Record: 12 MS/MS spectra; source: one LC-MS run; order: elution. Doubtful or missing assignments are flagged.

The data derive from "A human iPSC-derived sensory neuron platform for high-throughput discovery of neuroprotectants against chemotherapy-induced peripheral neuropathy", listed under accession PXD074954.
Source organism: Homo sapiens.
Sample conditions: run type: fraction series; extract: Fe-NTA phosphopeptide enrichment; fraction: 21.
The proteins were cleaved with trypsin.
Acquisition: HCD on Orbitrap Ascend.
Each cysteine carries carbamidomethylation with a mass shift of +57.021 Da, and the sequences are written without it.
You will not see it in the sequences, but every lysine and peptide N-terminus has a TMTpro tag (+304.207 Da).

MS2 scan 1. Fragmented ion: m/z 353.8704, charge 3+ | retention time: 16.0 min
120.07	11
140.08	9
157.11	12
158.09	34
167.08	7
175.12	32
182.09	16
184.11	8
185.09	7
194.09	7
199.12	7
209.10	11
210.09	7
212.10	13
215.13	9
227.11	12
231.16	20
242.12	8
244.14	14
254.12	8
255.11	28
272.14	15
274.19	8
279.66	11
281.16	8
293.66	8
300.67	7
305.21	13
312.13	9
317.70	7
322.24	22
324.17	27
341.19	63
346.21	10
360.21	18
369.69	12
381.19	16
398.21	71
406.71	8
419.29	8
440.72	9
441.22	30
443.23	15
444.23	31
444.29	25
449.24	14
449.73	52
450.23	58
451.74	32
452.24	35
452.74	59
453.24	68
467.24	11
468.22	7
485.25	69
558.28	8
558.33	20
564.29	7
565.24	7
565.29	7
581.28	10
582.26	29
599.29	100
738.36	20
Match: RNSGPS[-18.0106]R - 0.90
Mods: dehydration on S6
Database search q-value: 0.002
From protein: Calcium homeostasis endoplasmic reticulum protein (CHERP, Q8IWX8)
Observed mass: 1058.589 Da
Peak identities: 175.12 [y1]; 244.14 [y2]; 341.19 [y3]; 398.21 [y4]; 485.25 [y5]; 599.29 [y6]; 231.16 [b1++]; 360.21 [b4++]; 157.11 [y1-H2O]; 158.09 [y1-NH3]; 227.11 [y2-NH3]; 324.17 [y3-NH3]; 381.19 [y4-NH3]; 467.24 [y5-H2O]; 468.22 [y5-NH3]; 581.28 [y6-H2O]; 582.26 [y6-NH3]; 558.33 [b2-NH3]; 167.08 [PS[-18.0106] internal]; 305.21 [intact tag]

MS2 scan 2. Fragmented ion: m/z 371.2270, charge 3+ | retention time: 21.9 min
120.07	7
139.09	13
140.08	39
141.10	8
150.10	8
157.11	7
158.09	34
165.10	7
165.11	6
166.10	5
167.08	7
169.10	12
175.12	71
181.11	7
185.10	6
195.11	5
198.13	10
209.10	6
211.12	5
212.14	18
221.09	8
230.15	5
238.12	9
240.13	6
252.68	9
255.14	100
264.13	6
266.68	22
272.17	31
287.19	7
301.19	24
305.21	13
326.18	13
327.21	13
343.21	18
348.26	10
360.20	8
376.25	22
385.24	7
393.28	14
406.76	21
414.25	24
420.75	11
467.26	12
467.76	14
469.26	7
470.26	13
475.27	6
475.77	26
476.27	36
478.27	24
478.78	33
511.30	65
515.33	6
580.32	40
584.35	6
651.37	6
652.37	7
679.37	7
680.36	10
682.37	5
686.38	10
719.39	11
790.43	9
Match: ARS[-18.0106]PAAPR - 0.90
Mods: dehydration on S3
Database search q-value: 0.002
From protein: GAS2-like protein 1 (GAS2L1, Q99501)
Observed mass: 1110.659 Da
Peak identities: 175.12 [y1]; 272.17 [y2]; 343.21 [y3]; 414.25 [y4]; 511.30 [y5]; 580.32 [y6]; 376.25 [b1]; 266.68 [b2++]; 301.19 [b3++]; 385.24 [b5++]; 420.75 [b6++]; 157.11 [y1-H2O]; 158.09 [y1-NH3]; 255.14 [y2-NH3]; 326.18 [y3-NH3]; 719.39 [y7-NH3]; 360.20 [y7-NH3++]; 515.33 [b2-NH3]; 584.35 [b3-NH3]; 348.26 [a1]; 139.09 [S[-18.0106]P-CO internal]; 141.10 [PA-CO internal]; 167.08 [S[-18.0106]P internal]; 169.10 [PA internal]; 238.12 [S[-18.0106]PA internal]; 240.13 [PAA internal]; 305.21 [intact tag]

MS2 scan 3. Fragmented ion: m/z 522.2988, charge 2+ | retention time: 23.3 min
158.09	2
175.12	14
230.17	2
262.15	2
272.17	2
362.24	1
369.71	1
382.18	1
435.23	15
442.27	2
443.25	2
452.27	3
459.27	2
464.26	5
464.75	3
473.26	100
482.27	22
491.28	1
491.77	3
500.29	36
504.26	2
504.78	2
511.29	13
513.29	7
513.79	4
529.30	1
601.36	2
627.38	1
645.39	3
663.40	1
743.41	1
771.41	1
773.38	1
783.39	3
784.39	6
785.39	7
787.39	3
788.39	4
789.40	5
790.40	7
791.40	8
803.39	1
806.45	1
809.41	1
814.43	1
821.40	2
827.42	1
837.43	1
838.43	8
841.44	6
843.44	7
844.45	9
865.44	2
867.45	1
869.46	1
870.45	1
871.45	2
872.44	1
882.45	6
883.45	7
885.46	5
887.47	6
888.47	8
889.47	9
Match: GTS[-18.0106]LHSR - 0.25; else GT[-18.0106]SLHSR - 0.10
Localization is not certain.
Observed mass: 1042.583 Da
Peak identities under the best match: 175.12 [y1]; 262.15 [y2]; 362.24 [b1]; 645.39 [b4]; 158.09 [y1-NH3]; 382.18 [y3-NH3]; 627.38 [b4-H2O]; 513.29 [parent-H2O++]; 513.79 [parent-NH3++]

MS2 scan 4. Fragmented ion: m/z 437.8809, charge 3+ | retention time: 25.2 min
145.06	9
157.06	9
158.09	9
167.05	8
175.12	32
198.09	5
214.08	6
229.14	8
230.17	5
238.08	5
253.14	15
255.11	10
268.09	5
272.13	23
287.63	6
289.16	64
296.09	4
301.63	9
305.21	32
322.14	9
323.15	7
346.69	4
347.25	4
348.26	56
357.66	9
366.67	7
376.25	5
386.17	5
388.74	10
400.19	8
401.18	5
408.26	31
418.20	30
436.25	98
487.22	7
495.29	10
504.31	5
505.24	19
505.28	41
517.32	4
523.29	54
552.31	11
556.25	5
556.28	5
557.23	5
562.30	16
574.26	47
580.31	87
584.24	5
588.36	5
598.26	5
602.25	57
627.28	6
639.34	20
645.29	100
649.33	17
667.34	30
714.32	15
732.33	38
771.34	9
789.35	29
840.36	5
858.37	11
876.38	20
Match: MSGSAS[-18.0106]SENR - 0.85; else MSGSASS[-18.0106]ENR - 0.05
Localization is not certain.
Mods: dehydration on S6
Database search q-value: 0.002
From protein: Trans-Golgi network integral membrane protein 2 (TGOLN2, O43493)
Observed mass: 1310.621 Da
Peak identities under the best match: 175.12 [y1]; 289.16 [y2]; 418.20 [y3]; 505.24 [y4]; 574.26 [y5]; 287.63 [y5++]; 645.29 [y6]; 323.15 [y6++]; 732.33 [y7]; 366.67 [y7++]; 789.35 [y8]; 876.38 [y9]; 436.25 [b1]; 523.29 [b2]; 580.31 [b3]; 667.34 [b4]; 158.09 [y1-NH3]; 272.13 [y2-NH3]; 400.19 [y3-H2O]; 401.18 [y3-NH3]; 487.22 [y4-H2O]; 556.25 [y5-H2O]; 557.23 [y5-NH3]; 627.28 [y6-H2O]; 714.32 [y7-H2O]; 357.66 [y7-H2O++]; 771.34 [y8-H2O]; 386.17 [y8-H2O++]; 858.37 [y9-H2O]; 505.28 [b2-H2O]; 562.30 [b3-H2O]; 649.33 [b4-H2O]; 408.26 [a1]; 495.29 [a2]; 552.31 [a3]; 639.34 [a4]; 145.06 [SG internal]; 157.06 [S[-18.0106]S internal]; 305.21 [intact tag]

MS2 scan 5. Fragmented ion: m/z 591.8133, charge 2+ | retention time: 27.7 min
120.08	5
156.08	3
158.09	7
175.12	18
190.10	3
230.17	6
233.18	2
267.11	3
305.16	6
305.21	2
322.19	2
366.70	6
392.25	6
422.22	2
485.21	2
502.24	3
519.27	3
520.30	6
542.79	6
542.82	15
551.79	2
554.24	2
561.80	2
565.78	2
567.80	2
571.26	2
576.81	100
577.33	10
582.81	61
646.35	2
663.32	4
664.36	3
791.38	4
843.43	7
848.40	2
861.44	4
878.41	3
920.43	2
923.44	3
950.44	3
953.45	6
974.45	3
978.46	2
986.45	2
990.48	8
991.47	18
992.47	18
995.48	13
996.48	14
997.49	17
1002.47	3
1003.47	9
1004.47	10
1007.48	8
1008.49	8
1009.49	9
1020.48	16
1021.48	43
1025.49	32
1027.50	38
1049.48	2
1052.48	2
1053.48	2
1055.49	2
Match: SQGSS[-18.0106]QFR - 0.90
Mods: dehydration on S5
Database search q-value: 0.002
From protein: Serine/threonine-protein phosphatase 2A 56 kDa regulatory subunit alpha isoform (PPP2R5A, Q15172)
Observed mass: 1181.612 Da
Peak identities: 175.12 [y1]; 322.19 [y2]; 519.27 [y4]; 663.32 [y6]; 791.38 [y7]; 392.25 [b1]; 520.30 [b2]; 577.33 [b3]; 664.36 [b4]; 861.44 [b6]; 158.09 [y1-NH3]; 305.16 [y2-NH3]; 502.24 [y4-NH3]; 646.35 [b4-H2O]; 843.43 [b6-H2O]; 582.81 [parent-H2O++]; 120.08 [Imm-F]; 305.21 [intact tag]

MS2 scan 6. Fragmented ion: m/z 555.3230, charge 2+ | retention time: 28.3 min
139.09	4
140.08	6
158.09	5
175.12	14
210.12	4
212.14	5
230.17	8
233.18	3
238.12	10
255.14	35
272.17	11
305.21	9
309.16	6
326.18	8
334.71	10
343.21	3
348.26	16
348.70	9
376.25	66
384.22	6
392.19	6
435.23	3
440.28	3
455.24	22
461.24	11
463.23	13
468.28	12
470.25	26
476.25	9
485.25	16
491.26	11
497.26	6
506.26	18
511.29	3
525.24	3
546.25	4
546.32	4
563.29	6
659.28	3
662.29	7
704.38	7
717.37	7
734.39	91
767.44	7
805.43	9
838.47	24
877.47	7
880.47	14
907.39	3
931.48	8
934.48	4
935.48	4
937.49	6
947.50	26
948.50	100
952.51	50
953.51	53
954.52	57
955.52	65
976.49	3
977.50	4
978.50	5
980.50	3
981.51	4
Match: APGS[-18.0106]PAAPR - 0.90
Mods: dehydration on S4
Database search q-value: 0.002
From protein: Neural proliferation differentiation and control protein 1 (NPDC1, Q9NQX5)
Observed mass: 1108.631 Da
Peak identities: 175.12 [y1]; 272.17 [y2]; 343.21 [y3]; 511.29 [y5]; 734.39 [y8]; 376.25 [b1]; 767.44 [b6]; 838.47 [b7]; 158.09 [y1-NH3]; 255.14 [y2-NH3]; 326.18 [y3-NH3]; 563.29 [y6-NH3]; 717.37 [y8-NH3]; 348.26 [a1]; 546.32 [parent-H2O++]; 238.12 [S[-18.0106]PA internal]; 309.16 [S[-18.0106]PAA internal]; 392.19 [PGS[-18.0106]PA internal]; 463.23 [PGS[-18.0106]PAA internal]; 305.21 [intact tag]

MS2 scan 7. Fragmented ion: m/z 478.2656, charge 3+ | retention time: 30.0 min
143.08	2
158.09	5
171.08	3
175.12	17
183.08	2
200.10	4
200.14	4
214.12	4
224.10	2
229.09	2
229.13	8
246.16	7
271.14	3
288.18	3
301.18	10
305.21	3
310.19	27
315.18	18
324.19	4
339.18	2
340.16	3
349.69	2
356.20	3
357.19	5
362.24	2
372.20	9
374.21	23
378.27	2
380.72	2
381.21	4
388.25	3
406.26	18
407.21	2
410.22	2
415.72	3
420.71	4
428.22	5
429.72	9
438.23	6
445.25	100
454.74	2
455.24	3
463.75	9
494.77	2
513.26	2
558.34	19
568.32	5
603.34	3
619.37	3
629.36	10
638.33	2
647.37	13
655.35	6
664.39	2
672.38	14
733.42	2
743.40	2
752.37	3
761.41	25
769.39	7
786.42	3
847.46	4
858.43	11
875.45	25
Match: TAS[-18.0106]TNNIAQAR - 0.60; else TAST[-18.0106]NNIAQAR - 0.25
Localization is not certain.
From protein: Guanine nucleotide-binding protein G(I)/G(S)/G(O) subunit gamma-12 (GNG12, Q9UBI6)
Observed mass: 1431.775 Da
Peak identities under the best match: 175.12 [y1]; 246.16 [y2]; 374.21 [y3]; 445.25 [y4]; 558.34 [y5]; 672.38 [y6]; 786.42 [y7]; 406.26 [b1]; 647.37 [b4]; 761.41 [b5]; 875.45 [b6]; 158.09 [y1-NH3]; 229.13 [y2-NH3]; 356.20 [y3-H2O]; 357.19 [y3-NH3]; 428.22 [y4-NH3]; 655.35 [y6-NH3]; 769.39 [y7-NH3]; 629.36 [b4-H2O]; 743.40 [b5-H2O]; 858.43 [b6-NH3]; 378.27 [a1]; 619.37 [a4]; 733.42 [a5]; 847.46 [a6]; 143.08 [S[-18.0106]T-CO internal]; 171.08 [S[-18.0106]T internal]; 200.10 [AQ internal]; 229.09 [NN internal]; 271.14 [AQA internal]; 305.21 [intact tag]

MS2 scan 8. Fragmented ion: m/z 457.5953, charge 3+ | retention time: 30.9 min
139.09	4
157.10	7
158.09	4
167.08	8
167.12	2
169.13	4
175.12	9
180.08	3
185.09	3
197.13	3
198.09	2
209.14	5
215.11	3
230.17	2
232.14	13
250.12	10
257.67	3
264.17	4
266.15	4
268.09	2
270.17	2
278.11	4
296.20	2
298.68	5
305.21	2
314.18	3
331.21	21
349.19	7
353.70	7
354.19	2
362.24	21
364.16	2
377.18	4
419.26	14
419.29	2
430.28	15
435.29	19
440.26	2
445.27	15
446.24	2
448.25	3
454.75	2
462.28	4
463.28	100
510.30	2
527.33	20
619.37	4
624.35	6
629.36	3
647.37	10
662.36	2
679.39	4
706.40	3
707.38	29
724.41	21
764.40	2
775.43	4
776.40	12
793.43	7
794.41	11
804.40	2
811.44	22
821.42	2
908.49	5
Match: GTPSQS[-18.0106]PVVGR - 0.90
Mods: dehydration on S6
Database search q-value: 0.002
From protein: Arf-GAP domain and FG repeat-containing protein 1 (AGFG1, P52594)
Observed mass: 1369.764 Da
Peak identities: 175.12 [y1]; 232.14 [y2]; 331.21 [y3]; 430.28 [y4]; 527.33 [y5]; 264.17 [y5++]; 298.68 [y6++]; 724.41 [y7]; 811.44 [y8]; 908.49 [y9]; 454.75 [y9++]; 362.24 [b1]; 463.28 [b2]; 647.37 [b4]; 775.43 [b5]; 158.09 [y1-NH3]; 215.11 [y2-NH3]; 314.18 [y3-NH3]; 510.30 [y5-NH3]; 706.40 [y7-H2O]; 707.38 [y7-NH3]; 353.70 [y7-H2O++]; 354.19 [y7-NH3++]; 793.43 [y8-H2O]; 794.41 [y8-NH3]; 446.24 [y9-NH3++]; 445.27 [b2-H2O]; 629.36 [b4-H2O]; 435.29 [a2]; 619.37 [a4]; 139.09 [S[-18.0106]P-CO internal]; 157.10 [VG internal]; 167.08 [S[-18.0106]P internal]; 169.13 [PV-CO internal]; 180.08 [QS[-18.0106]-H2O internal]; 185.09 [PS internal]; 197.13 [PV internal]; 198.09 [QS[-18.0106] internal]; 266.15 [S[-18.0106]PV internal]; 296.20 [PVV internal]; 305.21 [intact tag]

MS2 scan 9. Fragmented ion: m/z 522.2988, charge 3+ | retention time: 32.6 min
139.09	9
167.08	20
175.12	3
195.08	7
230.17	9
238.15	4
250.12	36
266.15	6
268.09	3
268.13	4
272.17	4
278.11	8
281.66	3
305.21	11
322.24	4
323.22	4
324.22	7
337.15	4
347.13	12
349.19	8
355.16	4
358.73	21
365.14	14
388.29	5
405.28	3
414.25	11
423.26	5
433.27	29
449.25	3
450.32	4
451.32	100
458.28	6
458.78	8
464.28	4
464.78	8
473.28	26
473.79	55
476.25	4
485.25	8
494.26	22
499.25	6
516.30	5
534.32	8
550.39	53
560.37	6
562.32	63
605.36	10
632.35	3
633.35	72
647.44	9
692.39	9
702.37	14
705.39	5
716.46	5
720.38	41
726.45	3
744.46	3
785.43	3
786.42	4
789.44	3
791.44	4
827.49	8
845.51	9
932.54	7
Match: QEASES[-18.0106]PVK - 0.90
Mods: dehydration on S6
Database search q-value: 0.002
From protein: Forkhead box protein K2 (FOXK2, Q01167)
Observed mass: 1563.875 Da
Peak identities: 451.32 [y1]; 550.39 [y2]; 647.44 [y3]; 324.22 [y3++]; 716.46 [y4]; 358.73 [y4++]; 845.51 [y5]; 423.26 [y5++]; 932.54 [y6]; 433.27 [b1]; 562.32 [b2]; 633.35 [b3]; 720.38 [b4]; 827.49 [y5-H2O]; 414.25 [y5-H2O++]; 702.37 [b4-H2O]; 405.28 [a1]; 534.32 [a2]; 605.36 [a3]; 692.39 [a4]; 516.30 [parent-H2O+++]; 139.09 [S[-18.0106]P-CO internal]; 167.08 [S[-18.0106]P internal]; 266.15 [S[-18.0106]PV internal]; 305.21 [intact tag]

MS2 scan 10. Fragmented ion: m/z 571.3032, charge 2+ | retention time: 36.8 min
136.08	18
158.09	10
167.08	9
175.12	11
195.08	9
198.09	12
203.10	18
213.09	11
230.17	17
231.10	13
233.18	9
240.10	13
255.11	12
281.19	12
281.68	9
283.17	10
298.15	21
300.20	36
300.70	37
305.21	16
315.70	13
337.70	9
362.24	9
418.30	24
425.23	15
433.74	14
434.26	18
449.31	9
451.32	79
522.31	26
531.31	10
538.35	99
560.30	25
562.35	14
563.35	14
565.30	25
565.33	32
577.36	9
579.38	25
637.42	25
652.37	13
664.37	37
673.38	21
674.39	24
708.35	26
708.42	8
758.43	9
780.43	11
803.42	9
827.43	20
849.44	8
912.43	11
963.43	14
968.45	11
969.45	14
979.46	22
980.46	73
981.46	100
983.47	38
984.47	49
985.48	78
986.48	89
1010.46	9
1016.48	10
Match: EMVYAS[-18.0106]R - 0.40
Observed mass: 1140.592 Da
Peak identities: 175.12 [y1]; 708.35 [y6]; 434.26 [b1]; 565.30 [b2]; 664.37 [b3]; 827.43 [b4]; 158.09 [y1-NH3]; 298.15 [y3-NH3]; 136.08 [Imm-Y]; 305.21 [intact tag]

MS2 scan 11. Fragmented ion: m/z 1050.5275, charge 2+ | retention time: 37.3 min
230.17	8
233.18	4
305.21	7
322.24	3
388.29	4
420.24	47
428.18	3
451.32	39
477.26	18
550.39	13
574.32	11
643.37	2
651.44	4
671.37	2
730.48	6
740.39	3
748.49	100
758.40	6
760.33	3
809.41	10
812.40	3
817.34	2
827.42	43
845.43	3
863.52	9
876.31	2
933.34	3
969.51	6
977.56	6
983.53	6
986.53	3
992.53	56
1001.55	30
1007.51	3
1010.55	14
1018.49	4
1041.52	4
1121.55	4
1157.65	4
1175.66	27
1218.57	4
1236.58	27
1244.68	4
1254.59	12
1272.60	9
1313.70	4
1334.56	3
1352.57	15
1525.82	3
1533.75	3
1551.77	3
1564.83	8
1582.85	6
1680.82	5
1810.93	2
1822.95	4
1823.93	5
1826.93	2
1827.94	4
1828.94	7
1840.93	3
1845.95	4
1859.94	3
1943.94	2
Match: DGPPSS[+79.9663]PTNDPTVK - 0.95
Mods: phosphorylation on S6
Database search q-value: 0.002
From protein: Chromodomain-helicase-DNA-binding protein 3 (CHD3, Q12873)
Observed mass: 2099.040 Da
Peak identities: 451.32 [y1]; 550.39 [y2]; 651.44 [y3]; 748.49 [y4]; 863.52 [y5]; 977.56 [y6]; 1175.66 [y8]; 812.40 [y12++]; 1680.82 [y13]; 420.24 [b1]; 477.26 [b2]; 574.32 [b3]; 671.37 [b4]; 758.40 [b5]; 1352.57 [b10]; 730.48 [y4-H2O]; 1157.65 [y8-H2O]; 1244.68 [y9-H3PO4]; 1525.82 [y12-H3PO4]; 1582.85 [y13-H3PO4]; 740.39 [b5-H2O]; 827.42 [b6-H3PO4]; 1254.59 [b10-H3PO4]; 1334.56 [b10-H2O]; 1551.77 [b13-H3PO4]; 643.37 [a4]; 1001.55 [parent-H3PO4++]; 1041.52 [parent-H2O++]; 428.18 [PTND internal]; 305.21 [intact tag]

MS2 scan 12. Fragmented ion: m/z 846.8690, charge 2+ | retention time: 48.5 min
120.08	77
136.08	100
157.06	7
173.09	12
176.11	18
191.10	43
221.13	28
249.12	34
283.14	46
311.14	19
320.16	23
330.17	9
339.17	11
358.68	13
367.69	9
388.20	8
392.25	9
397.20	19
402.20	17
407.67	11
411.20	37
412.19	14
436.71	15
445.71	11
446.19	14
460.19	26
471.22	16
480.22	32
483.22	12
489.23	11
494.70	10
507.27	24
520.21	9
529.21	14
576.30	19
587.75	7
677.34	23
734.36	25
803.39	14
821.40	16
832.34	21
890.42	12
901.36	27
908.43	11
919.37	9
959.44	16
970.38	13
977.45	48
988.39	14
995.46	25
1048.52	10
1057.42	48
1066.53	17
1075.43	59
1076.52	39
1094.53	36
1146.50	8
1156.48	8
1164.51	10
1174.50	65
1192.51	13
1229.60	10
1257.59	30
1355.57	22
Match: SDS[+79.9663]TGSSSVYFTA - 0.95
Mods: phosphorylation on S3
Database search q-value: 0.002
From protein: Regulator of microtubule dynamics protein 3 (RMDN3, Q96TC7)
Observed mass: 1691.723 Da
Peak identities: 191.10 [y2]; 392.25 [b1]; 507.27 [b2]; 832.34 [b5]; 919.37 [b6]; 1192.51 [b9]; 1355.57 [b10]; 173.09 [y2-H2O]; 320.16 [y3-H2O]; 483.22 [y4-H2O]; 576.30 [b3-H3PO4]; 677.34 [b4-H3PO4]; 734.36 [b5-H3PO4]; 821.40 [b6-H3PO4]; 901.36 [b6-H2O]; 908.43 [b7-H3PO4]; 988.39 [b7-H2O]; 995.46 [b8-H3PO4]; 1075.43 [b8-H2O]; 1094.53 [b9-H3PO4]; 1174.50 [b9-H2O]; 1257.59 [b10-H3PO4]; 1164.51 [a9]; 221.13 [FT-CO internal]; 249.12 [FT internal]; 283.14 [YF-CO internal]; 311.14 [YF internal]; 412.19 [YFT internal]; 120.08 [Imm-F]; 136.08 [Imm-Y]